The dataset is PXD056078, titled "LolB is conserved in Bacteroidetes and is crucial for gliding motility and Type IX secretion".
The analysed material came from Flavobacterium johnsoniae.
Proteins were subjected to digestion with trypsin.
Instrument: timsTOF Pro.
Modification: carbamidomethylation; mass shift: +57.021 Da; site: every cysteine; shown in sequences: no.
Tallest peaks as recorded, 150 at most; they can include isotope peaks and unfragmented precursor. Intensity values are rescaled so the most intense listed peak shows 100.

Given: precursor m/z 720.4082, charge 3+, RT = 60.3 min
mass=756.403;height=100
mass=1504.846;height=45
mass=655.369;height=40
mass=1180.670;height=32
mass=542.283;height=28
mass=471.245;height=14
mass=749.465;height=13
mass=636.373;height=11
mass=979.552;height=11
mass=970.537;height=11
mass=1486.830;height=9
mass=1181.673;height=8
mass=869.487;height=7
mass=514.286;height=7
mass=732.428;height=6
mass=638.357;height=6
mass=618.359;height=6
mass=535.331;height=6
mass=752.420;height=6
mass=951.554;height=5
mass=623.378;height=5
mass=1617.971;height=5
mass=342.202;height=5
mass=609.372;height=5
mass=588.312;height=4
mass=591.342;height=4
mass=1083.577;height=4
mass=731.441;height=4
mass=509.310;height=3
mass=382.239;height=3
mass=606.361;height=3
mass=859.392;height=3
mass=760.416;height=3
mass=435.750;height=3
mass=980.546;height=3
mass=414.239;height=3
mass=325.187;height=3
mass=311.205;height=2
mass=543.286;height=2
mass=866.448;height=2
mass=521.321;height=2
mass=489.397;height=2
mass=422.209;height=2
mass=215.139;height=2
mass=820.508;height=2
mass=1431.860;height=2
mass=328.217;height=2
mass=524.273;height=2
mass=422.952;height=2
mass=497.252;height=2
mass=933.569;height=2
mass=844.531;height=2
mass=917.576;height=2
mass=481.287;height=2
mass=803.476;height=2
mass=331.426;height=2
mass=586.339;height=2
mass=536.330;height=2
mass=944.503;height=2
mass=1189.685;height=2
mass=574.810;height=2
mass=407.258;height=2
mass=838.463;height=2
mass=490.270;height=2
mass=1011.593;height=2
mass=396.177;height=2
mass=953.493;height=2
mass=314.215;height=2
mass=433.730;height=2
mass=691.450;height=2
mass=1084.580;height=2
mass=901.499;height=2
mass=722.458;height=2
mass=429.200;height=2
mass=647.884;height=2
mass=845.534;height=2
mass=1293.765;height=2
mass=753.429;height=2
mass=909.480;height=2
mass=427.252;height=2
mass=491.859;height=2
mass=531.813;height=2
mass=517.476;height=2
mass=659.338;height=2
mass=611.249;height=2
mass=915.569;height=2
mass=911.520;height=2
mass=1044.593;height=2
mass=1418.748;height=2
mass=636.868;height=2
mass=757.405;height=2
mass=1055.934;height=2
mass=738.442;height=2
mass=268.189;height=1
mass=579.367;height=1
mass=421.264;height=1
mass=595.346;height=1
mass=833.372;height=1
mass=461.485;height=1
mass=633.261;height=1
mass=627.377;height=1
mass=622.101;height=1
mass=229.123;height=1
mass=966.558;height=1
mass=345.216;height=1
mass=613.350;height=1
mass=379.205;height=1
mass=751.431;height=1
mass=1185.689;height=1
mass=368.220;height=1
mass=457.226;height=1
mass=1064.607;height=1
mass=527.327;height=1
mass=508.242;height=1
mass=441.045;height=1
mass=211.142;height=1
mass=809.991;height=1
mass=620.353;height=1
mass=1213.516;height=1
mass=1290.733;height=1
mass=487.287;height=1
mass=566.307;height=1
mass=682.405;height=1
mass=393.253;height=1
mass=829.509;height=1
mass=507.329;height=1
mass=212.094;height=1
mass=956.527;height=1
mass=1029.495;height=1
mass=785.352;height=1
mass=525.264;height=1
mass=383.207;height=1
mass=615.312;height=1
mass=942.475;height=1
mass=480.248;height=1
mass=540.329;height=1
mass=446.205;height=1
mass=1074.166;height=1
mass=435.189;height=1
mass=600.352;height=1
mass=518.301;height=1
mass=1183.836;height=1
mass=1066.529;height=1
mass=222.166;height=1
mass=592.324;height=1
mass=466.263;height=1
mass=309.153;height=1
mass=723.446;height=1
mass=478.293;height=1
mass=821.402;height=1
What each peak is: 588.312 y5, 659.338 y6, 756.403 y7, 869.487 y8, 970.537 y9, 1180.670 y11, 1293.765 y12, 1504.846 y14, 342.202 b3, 471.245 b4, 542.283 b5, 655.369 b6, 752.420 b7, 979.552 b9, 1189.685 b11, 1290.733 b12, 229.123 y4-NH3^2, 953.493 y9-NH3, 1486.830 y14-H2O, 524.273 b5-H2O, 514.286 a5, 627.377 a6, 951.554 a9, 215.139 int IT, 325.187 int IPN, 525.264 int PANEL, 636.373 int PNLPIT, 543.286 b5 M+1, 753.429 b7 M+1, 757.405 y7 M+1, 1181.673 y11 M+1
Peptide candidates:
* DLIEAIPNLPITLPANELGR: 99%
Modifications: none
Stretches of unproven order: D1-I3, P10-I11, N16-R20